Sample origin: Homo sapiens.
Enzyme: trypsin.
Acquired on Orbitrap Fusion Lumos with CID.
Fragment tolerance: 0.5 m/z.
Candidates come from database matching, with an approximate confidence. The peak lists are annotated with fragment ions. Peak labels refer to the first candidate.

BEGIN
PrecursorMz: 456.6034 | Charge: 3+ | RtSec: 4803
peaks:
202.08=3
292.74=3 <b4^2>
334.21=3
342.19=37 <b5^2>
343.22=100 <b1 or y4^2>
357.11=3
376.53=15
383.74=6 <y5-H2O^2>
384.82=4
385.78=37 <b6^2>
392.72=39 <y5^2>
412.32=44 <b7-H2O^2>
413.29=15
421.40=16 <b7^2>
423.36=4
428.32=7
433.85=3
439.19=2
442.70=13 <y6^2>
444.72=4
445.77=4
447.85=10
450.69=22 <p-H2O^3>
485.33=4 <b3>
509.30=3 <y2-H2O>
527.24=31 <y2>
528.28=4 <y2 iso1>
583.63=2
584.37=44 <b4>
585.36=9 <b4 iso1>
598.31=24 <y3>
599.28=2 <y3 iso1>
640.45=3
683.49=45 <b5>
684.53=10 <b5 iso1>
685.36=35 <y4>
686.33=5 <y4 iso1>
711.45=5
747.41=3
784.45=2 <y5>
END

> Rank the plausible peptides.
(+229.16)-LAAVVSAC(+47.98)K(+229.16)
Match probability: 0.90